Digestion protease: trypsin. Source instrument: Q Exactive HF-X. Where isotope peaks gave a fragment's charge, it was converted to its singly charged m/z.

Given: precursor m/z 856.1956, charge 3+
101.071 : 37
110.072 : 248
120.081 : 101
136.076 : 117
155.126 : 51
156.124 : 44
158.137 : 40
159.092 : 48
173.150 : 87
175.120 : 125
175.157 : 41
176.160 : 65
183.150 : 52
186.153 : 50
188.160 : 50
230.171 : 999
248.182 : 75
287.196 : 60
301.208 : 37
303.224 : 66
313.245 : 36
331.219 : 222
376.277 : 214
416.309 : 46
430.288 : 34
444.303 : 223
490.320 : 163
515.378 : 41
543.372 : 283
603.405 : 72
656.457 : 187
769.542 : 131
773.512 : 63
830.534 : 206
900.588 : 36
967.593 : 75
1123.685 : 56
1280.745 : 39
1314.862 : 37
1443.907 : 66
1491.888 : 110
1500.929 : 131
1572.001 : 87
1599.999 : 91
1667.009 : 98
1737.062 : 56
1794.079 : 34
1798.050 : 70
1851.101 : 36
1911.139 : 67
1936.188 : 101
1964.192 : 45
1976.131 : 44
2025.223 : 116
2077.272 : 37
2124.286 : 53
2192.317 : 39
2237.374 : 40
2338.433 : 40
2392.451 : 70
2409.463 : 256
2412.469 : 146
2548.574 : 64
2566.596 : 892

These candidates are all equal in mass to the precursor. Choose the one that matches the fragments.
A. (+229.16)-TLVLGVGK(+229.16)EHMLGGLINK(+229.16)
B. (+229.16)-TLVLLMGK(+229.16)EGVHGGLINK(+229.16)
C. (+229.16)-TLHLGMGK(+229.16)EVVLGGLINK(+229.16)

Answer: B
A count of matched b and y ions gives 15 for A, 25 for B and 12 for C.

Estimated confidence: 99%
Peaks accounted for: 110.072: Imm-H | 230.171: intact tag | 303.224: a1 | 331.219: b1 | 376.277: y1 | 416.309: a2 | 444.303: b2 | 490.320: y2 | 515.378: a3 | 543.372: b3 | 603.405: y3 | 656.457: b4 | 769.542: b5 | 773.512: y5 | 830.534: y6 | 900.588: b6 | 967.593: y7 | 1123.685: y9 | 1314.862: b8 | 1443.907: b9 | 1500.929: b10 | 1572.001: a11 | 1599.999: b11 | 1667.009: y12 | 1737.062: b12 | 1794.079: b13 | 1798.050: y13 | 1851.101: b14 | 1911.139: y14 | 1936.188: a15 | 1964.192: b15 | 2077.272: b16 | 2566.596: p